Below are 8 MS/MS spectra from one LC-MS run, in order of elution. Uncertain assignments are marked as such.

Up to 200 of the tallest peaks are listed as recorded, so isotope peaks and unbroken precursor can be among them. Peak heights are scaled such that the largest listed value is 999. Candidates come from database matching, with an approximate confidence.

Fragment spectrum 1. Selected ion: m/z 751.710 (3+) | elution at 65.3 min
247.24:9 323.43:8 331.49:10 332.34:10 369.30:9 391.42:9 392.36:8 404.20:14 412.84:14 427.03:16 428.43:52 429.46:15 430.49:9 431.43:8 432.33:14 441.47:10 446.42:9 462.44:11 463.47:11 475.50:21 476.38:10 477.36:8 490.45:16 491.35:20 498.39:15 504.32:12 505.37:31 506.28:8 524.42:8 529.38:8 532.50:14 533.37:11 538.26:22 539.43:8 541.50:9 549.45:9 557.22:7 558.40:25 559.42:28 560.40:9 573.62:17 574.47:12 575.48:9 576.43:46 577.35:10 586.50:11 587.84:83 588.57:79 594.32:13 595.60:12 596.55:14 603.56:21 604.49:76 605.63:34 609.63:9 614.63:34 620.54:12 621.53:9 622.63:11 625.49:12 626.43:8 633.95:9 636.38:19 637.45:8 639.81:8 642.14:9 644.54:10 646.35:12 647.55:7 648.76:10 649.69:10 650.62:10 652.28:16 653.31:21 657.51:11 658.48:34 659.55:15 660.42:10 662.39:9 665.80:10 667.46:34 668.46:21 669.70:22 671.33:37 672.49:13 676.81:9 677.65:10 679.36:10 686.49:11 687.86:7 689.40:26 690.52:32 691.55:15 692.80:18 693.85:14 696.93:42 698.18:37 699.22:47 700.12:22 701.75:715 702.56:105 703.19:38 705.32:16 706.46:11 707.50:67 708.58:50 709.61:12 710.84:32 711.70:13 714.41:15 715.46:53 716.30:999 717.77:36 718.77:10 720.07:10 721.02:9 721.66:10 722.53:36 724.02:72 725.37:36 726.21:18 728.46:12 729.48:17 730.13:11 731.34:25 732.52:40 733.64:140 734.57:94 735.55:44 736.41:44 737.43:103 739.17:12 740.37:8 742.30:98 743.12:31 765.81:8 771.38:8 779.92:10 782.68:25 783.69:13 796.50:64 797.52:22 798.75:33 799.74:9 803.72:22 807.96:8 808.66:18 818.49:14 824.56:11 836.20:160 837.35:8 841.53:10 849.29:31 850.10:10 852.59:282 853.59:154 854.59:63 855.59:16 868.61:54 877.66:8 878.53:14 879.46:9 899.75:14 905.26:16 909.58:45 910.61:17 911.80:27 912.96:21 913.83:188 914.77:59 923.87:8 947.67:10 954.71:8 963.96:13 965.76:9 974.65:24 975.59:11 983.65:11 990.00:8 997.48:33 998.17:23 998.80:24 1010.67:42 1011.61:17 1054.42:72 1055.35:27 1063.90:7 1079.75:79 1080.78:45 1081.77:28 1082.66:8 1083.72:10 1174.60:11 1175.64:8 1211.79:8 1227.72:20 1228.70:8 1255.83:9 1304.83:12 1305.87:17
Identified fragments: y4 (428.43), y4 isotope (429.46), b10 2+ (587.84), y11 2+ (604.49), b5 (658.48), b5 isotope (659.55), y6-H2O (667.46), y13 2+ (701.75), b6 (715.46), y7 (782.68), y7 isotope (783.69), b7 (852.59), y8 (853.59), y8 isotope (854.59), b16 2+ (913.83), y10 (1079.75), y10 isotope (1080.78)
Proposed sequence: TC(cam)R(me)PEGHPPQPEAPQEPALK (0.70); or TC(cam)RPE(me)GHPPQPEAPQEPALK (0.15)
Precursor neutral mass: 2252.108 Da

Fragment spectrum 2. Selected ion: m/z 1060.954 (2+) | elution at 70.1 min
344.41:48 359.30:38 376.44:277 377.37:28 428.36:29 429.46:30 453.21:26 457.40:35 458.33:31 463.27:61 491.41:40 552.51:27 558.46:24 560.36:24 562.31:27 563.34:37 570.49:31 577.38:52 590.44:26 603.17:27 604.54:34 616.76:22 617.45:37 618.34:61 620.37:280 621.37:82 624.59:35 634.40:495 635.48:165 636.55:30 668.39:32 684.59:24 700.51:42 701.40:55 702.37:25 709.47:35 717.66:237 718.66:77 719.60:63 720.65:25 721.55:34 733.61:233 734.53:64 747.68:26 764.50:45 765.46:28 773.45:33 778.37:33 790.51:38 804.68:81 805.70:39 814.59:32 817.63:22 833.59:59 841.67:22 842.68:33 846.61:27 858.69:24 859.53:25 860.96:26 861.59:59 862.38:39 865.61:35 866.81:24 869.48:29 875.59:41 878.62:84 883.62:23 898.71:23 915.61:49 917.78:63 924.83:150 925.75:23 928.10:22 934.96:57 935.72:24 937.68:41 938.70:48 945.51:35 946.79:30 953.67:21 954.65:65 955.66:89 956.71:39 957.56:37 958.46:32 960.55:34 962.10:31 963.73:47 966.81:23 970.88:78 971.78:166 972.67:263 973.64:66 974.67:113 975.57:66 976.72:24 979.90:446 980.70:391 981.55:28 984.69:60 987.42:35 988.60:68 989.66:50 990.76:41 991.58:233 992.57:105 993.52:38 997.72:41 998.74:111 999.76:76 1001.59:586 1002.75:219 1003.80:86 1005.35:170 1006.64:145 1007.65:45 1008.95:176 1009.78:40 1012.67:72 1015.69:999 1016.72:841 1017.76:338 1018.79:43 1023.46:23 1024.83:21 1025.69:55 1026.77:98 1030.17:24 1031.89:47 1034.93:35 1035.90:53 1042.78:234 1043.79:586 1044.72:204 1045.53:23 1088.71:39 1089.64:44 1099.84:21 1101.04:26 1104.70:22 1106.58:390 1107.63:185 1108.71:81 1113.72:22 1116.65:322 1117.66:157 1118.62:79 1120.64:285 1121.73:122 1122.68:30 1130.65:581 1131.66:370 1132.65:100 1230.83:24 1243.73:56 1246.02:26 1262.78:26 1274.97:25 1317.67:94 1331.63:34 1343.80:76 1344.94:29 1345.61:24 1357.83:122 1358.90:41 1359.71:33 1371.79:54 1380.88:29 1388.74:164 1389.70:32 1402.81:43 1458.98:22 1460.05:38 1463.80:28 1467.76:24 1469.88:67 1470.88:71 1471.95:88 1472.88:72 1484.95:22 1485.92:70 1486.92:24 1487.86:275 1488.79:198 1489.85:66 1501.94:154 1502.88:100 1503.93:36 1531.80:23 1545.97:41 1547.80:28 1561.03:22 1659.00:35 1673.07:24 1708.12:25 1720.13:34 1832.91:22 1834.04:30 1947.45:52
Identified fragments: y3 (463.27), y4-NH3 (560.36), b4 (562.31), y4 (577.38), y5-NH3 (617.45), y5 (634.40), y5 isotope (635.48), y6 (733.61), y6 isotope (734.53), b6 (764.50), b6 isotope (765.46), y7 (804.68), y7 isotope (805.70), b7 (878.62), y16 2+ (924.83), b8-NH3 (974.67), b8-NH3 isotope (975.57), b8 (991.58), b8 isotope (992.57), y9 (1015.69), b9-NH3 (1089.64), b9 (1106.58), b9 isotope (1107.63), y10 (1130.65), y10 isotope (1131.66), y11 (1243.73), b11 (1317.67), y12 (1357.83), y12 isotope (1358.90), b12-NH3 (1371.79), b12 (1388.74), b12 isotope (1389.70), b13 (1487.86), b13 isotope (1488.79), b16 (1832.91), b16 isotope (1834.04)
Proposed sequence: LC(cam)QC(cam)SDNIDPNAVGNC(pam)NR (0.70)
Precursor neutral mass: 2119.893 Da

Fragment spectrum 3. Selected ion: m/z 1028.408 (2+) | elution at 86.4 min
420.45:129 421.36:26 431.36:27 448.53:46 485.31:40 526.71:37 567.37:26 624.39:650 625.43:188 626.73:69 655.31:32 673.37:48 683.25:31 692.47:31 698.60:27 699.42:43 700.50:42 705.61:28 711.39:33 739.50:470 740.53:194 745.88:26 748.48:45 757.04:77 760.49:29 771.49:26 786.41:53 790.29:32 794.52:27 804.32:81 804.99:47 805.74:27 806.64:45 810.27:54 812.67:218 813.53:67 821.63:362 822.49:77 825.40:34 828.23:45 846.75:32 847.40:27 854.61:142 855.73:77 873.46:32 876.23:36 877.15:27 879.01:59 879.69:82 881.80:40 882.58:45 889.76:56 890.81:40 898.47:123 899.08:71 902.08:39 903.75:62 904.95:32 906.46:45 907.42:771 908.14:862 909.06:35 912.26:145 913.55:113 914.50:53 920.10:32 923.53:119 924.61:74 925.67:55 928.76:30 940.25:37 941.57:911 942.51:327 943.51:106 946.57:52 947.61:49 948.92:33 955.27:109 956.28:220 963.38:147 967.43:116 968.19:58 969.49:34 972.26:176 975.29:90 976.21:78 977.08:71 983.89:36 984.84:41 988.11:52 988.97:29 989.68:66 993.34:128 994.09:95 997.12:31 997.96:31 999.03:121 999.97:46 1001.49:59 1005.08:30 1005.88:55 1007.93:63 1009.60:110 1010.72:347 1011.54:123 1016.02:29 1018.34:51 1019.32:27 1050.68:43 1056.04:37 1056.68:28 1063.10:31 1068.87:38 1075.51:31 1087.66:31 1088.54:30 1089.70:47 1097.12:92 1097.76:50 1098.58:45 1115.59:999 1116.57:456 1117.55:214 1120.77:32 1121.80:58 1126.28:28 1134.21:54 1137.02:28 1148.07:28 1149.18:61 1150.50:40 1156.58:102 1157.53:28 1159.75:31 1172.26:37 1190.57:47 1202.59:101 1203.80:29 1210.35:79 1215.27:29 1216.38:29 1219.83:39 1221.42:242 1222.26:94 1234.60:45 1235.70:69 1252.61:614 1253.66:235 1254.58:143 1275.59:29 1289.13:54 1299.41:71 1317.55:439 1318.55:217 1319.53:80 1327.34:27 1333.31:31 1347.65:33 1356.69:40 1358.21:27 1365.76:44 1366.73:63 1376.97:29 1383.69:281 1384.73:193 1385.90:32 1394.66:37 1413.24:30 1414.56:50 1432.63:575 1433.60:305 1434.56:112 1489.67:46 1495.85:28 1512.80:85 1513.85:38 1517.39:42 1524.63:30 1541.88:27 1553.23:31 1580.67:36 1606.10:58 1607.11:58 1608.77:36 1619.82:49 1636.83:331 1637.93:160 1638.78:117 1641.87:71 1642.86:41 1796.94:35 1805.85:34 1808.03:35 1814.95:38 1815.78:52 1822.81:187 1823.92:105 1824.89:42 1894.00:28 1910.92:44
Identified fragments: y3 (420.45), y3 isotope (421.36), y4 (567.37), y5 (624.39), y5 isotope (625.43), b6-H2O (655.31), b6 (673.37), y6 (739.50), y6 isotope (740.53), b7-H2O (786.41), b7 (804.32), y13-H2O 2+ (812.67), y13 2+ (821.63), y7 (854.61), y7 isotope (855.73), y15-H2O 2+ (898.47), y15 2+ (907.42), a8 (913.55), b8-H2O or y8-H2O (923.53), y8 (941.57), y8 isotope (942.51), y16 2+ (972.26), y9 (1115.59), y9 isotope (1116.57), b10 (1202.59), y10-H2O (1234.60), y10 (1252.61), y10 isotope (1253.66), b11 (1317.55), b11 isotope (1318.55), y11 (1383.69), y11 isotope (1384.73), b12 (1432.63), b12 isotope (1433.60), b13 (1489.67), y12 (1512.80), y12 isotope (1513.85), b14 (1636.83), b14 isotope (1637.93), b15 (1822.81), b15 isotope (1823.92)
Proposed sequence: IEGDEEMHC(pam)SDDGFWSK (0.70)
Precursor neutral mass: 2054.801 Da

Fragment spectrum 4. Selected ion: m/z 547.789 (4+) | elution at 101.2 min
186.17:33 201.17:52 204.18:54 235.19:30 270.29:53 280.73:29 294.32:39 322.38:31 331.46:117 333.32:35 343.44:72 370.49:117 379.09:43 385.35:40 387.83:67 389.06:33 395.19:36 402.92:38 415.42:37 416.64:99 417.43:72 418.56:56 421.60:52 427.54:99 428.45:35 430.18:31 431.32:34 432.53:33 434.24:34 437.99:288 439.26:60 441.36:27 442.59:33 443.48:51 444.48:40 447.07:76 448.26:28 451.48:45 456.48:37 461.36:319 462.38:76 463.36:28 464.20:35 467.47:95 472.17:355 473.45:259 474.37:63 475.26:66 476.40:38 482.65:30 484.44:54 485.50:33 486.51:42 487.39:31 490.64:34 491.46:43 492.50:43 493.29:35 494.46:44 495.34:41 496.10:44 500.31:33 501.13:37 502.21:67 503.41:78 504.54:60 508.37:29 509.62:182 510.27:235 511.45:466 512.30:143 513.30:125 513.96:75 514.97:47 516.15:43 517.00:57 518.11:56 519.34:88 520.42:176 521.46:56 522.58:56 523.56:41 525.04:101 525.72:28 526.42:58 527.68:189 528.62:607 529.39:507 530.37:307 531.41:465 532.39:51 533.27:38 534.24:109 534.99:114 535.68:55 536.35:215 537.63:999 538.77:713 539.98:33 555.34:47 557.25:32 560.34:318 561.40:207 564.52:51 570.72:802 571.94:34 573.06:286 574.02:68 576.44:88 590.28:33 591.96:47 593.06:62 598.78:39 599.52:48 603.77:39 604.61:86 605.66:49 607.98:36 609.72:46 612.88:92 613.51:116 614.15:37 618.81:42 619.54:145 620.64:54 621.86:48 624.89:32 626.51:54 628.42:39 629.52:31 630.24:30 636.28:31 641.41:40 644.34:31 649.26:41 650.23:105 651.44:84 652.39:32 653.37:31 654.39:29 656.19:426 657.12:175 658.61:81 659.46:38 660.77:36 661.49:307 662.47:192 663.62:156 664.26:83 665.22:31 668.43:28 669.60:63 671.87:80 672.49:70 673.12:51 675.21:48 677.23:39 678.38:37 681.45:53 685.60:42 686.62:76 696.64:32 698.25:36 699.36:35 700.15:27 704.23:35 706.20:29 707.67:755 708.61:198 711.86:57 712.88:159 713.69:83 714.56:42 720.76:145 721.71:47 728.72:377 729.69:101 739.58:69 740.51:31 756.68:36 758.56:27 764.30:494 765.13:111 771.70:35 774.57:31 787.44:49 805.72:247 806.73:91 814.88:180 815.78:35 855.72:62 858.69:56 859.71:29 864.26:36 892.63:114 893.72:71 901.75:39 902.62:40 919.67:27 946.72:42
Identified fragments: y2 (204.18), y6 2+ (331.46), y4 (461.36), y4 isotope (462.38), b7 2+ (473.45), b13 3+ (510.27), b4-NH3 (531.41), b4-NH3 isotope (532.39), y5 (560.34), y6 (661.49), b13 2+ (764.30), y7 (774.57), b14 2+ (814.88)
Proposed sequence: FFRPHFLQ(deam)APGDLTVQEGK (0.65); or FFRPHFLQAPGDLTVQEGK with an M+1 precursor (0.15)
Precursor neutral mass: 2187.127 Da

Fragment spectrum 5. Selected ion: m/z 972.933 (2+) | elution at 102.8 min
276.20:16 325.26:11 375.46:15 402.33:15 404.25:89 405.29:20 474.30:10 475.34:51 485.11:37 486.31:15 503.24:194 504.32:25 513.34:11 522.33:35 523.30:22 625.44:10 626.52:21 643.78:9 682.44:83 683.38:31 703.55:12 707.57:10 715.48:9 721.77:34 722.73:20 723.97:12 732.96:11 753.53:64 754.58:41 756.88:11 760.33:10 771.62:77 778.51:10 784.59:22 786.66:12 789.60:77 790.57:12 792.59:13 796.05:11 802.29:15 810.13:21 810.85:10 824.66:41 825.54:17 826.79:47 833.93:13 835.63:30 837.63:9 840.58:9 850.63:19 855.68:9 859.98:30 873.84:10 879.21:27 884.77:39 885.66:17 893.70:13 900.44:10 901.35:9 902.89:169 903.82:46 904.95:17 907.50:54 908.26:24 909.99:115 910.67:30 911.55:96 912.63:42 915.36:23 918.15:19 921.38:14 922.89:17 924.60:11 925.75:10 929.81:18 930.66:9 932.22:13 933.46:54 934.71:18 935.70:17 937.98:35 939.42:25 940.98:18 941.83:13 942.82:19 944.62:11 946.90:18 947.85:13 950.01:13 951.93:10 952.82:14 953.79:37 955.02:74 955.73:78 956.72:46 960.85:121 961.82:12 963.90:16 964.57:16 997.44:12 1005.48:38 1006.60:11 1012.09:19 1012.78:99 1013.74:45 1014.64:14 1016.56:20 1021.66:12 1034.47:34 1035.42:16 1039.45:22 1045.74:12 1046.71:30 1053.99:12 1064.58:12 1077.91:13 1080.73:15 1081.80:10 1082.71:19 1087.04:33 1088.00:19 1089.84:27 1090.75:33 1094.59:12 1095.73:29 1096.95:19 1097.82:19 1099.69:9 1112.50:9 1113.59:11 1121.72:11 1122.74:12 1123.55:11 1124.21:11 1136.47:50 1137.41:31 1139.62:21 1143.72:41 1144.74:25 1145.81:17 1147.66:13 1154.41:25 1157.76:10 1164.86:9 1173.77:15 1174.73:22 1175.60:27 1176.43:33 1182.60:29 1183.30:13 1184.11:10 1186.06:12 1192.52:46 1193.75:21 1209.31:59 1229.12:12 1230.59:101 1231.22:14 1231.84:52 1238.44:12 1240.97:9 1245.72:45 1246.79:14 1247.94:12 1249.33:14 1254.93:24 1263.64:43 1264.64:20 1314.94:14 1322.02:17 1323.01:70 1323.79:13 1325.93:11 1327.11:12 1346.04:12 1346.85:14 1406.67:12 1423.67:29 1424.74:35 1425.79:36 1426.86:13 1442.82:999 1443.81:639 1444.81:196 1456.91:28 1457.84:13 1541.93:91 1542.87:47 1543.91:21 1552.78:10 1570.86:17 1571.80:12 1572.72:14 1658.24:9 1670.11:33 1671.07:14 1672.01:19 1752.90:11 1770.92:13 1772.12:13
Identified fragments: b3 (404.25), b3 isotope (405.29), a4 (475.34), b4 (503.24), y4 (522.33), y5 (682.44), y5 isotope (683.38), y6 (753.53), y6 isotope (754.58), y14 2+ (771.62), y7 (824.66), y7 isotope (825.54), y15 2+ (835.63), y8 (911.55), y8 isotope (912.63), b8-H2O (915.36), b8 (933.46), y9 (1012.78), y9 isotope (1013.74), b9-H2O (1016.56), b9 (1034.47), b9 isotope (1035.42), y10 (1143.72), y10 isotope (1144.74), b11-H2O (1174.73), b11-NH3 (1175.60), b11 (1192.52), y11 (1230.59), b12-H2O (1245.72), b12-H2O isotope (1246.79), b12 (1263.64), b12 isotope (1264.64), b13 (1423.67), y13-H2O (1424.74), y13-NH3 (1425.79), y13-NH3 isotope (1426.86), y13 (1442.82), y13 isotope (1443.81), y14 (1541.93), y14 isotope (1542.87)
Proposed sequence: TC(pam)QVPDSMTSAAC(cam)FSLR (0.90)
Mods: propionamide on C2 and carbamidomethylation on C13
Explained intensity: 49%
Precursor neutral mass: 1943.851 Da
Order taken from the database: T1-C2, P5-D6, F14-R17

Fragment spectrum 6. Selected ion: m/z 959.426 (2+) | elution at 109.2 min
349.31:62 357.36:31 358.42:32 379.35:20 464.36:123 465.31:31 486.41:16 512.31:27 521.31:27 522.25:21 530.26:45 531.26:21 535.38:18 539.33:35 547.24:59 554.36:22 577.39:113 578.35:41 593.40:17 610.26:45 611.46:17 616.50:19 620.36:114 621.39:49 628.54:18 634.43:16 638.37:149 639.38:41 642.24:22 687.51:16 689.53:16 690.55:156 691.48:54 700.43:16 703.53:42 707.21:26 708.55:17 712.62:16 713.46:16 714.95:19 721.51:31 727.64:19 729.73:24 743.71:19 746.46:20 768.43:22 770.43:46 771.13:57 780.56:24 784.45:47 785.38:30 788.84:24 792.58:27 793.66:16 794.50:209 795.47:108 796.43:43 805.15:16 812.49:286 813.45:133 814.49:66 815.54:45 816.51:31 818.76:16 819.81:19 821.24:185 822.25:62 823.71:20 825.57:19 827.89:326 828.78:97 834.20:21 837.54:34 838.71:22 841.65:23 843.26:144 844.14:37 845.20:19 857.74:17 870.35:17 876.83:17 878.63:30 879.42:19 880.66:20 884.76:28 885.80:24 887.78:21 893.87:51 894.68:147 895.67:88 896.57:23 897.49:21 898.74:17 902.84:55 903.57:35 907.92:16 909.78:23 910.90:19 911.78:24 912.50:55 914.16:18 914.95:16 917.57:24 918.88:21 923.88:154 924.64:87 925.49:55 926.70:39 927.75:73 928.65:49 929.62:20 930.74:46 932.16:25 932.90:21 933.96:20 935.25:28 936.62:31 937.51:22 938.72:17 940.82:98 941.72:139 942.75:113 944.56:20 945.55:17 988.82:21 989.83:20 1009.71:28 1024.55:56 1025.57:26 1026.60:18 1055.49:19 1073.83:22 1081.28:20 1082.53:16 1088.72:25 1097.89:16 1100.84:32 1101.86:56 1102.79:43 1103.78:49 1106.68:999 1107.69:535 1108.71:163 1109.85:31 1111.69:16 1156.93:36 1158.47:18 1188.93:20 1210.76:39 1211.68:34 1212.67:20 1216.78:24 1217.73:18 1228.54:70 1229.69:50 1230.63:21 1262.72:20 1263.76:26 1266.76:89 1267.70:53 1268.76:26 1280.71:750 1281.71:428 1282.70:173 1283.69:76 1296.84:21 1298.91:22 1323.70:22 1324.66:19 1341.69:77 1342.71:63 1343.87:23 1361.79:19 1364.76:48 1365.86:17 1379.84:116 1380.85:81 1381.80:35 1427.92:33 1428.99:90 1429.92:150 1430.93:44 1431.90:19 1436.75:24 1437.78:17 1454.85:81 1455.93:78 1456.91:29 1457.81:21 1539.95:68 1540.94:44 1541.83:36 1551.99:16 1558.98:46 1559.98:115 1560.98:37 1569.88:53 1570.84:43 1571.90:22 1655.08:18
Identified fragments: y3 (349.31), b4 (379.35), y4 (464.36), y4 isotope (465.31), b5-H2O (521.31), b5 (539.33), y5 (577.39), y5 isotope (578.35), b6-H2O (620.36), b6-H2O isotope (621.39), b6 (638.37), b6 isotope (639.38), y6 (690.55), y6 isotope (691.48), a7 (784.45), b7-H2O (794.50), b7-H2O isotope (795.47), b7 (812.49), b7 isotope (813.45), y14 2+ (821.24), y7 (837.54), y7 isotope (838.71), y8 (894.68), y8 isotope (895.67), y9 (1009.71), b9 (1024.55), b9 isotope (1025.57), y10-H2O (1088.72), y10 (1106.68), y10 isotope (1107.69), b11 (1228.54), b11 isotope (1229.69), y11 (1280.71), y11 isotope (1281.71), b12-H2O (1323.70), b12-H2O isotope (1324.66), b12 (1341.69), b12 isotope (1342.71), y12 (1379.84), y12 isotope (1380.85), b13-H2O (1436.75), b13-H2O isotope (1437.78), b13 (1454.85), b13 isotope (1455.93), b14 (1569.88), b14 isotope (1570.84)
Proposed sequence: GGYTC(cam)VC(pam)PDGFLLDSSR (0.90)
Mods: carbamidomethylation on C5 and propionamide on C7
Explained intensity: 50%
Precursor neutral mass: 1916.837 Da
Order taken from the database: G1-Y3, S15-R17

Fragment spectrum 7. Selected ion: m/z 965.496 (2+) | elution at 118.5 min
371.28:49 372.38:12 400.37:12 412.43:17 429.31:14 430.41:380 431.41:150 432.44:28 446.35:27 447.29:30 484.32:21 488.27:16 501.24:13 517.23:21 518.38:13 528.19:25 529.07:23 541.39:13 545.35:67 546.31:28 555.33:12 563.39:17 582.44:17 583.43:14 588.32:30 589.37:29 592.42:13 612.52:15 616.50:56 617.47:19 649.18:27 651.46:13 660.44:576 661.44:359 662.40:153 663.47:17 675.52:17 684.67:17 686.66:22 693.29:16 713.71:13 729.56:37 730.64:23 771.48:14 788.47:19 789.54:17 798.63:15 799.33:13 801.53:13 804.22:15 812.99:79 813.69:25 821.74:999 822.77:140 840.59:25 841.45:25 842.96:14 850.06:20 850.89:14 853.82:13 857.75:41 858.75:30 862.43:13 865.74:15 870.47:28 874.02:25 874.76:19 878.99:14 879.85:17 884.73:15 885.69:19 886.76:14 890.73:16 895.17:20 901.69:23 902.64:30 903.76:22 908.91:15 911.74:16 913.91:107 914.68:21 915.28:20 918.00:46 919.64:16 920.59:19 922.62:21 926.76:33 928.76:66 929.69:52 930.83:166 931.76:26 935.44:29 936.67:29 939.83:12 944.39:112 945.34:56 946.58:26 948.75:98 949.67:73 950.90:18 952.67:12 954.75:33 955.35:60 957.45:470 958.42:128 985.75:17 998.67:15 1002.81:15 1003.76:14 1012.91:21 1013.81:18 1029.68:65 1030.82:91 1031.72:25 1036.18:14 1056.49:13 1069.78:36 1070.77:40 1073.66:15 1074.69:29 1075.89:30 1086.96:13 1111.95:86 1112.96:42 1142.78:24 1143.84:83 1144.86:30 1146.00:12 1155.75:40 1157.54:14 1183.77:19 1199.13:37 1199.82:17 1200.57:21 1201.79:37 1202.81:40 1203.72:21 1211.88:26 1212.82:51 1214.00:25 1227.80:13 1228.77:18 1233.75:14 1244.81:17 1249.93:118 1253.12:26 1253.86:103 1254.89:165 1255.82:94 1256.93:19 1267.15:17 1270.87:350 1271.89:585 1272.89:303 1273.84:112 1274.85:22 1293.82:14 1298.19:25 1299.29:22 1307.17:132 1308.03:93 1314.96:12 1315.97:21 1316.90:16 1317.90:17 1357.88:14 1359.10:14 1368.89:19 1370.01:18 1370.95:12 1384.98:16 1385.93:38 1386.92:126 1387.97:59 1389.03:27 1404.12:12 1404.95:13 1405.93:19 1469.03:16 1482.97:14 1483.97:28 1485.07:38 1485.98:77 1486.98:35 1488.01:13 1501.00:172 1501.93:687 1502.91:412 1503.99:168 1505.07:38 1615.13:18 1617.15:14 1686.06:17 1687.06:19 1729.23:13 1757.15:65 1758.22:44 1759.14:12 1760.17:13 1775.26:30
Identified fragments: nothing assigned
Proposed sequence: none found
Precursor neutral mass: 1928.977 Da

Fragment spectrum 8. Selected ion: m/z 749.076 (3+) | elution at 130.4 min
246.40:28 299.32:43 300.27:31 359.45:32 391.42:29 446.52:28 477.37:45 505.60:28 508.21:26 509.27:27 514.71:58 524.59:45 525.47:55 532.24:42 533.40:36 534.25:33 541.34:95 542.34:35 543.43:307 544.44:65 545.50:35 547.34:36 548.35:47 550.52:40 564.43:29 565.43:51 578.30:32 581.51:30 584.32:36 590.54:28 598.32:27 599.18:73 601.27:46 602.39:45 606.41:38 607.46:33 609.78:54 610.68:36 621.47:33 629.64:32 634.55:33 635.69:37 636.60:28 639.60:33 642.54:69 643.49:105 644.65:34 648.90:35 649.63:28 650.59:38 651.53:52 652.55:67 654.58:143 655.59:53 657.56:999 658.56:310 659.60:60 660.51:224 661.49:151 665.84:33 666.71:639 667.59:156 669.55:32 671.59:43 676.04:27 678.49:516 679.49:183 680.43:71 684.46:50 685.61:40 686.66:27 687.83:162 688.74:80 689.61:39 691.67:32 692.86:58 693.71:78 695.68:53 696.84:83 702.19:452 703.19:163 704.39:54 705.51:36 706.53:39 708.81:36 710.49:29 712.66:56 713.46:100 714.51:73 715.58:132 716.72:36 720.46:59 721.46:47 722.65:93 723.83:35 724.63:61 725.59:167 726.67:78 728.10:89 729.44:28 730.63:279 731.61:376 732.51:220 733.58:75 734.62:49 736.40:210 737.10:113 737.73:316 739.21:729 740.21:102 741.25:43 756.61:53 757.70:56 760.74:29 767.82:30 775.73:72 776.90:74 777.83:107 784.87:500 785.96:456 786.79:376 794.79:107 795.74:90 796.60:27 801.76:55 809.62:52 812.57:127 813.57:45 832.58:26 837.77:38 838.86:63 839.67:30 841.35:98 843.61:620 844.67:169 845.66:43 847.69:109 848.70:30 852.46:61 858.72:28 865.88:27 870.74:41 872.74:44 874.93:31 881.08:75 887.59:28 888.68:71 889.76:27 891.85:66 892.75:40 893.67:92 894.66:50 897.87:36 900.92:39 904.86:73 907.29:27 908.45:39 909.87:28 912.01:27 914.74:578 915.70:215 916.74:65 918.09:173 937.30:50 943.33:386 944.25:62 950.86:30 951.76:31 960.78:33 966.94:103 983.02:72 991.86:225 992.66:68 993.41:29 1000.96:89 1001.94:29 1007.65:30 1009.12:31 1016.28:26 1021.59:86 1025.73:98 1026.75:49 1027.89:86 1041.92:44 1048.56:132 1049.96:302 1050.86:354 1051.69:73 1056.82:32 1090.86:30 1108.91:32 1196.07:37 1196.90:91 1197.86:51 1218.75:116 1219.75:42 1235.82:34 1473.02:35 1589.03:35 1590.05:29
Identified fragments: y3 (359.45), y5-H2O (525.47), y5 (543.43), y5 isotope (544.44), b5 (565.43), y6 (657.56), y6 isotope (658.56), b6-H2O (660.51), b12 2+ (666.71), b6 (678.49), b13 2+ (702.19), y14 2+ or b14-H2O 2+ (736.40), y7 (756.61), y15 2+ (784.87), y16 2+ (841.35), y8 (843.61), y8 isotope (844.67), b8 (888.68), b8 isotope (889.76), y9 (914.74), y9 isotope (915.70), b19-H2O 2+ (991.86), b19 2+ (1000.96), b20 2+ (1049.96), b11 (1218.75), b11 isotope (1219.75), b15 (1589.03), b15 isotope (1590.05)
Proposed sequence: QSTFTLPLSN(deam)QLASVNPSLVK (0.65); or QSTFTLPLSNQ(deam)LASVNPSLVK (0.30)
Precursor neutral mass: 2244.206 Da

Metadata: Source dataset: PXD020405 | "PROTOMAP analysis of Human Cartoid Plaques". The sample comes from Homo sapiens. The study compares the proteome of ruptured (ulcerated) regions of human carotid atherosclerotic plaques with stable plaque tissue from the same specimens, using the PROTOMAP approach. For digestion, trypsin was used. Precursor fragmentation: CID. MS2 resolution: low (0.5 m/z tolerance).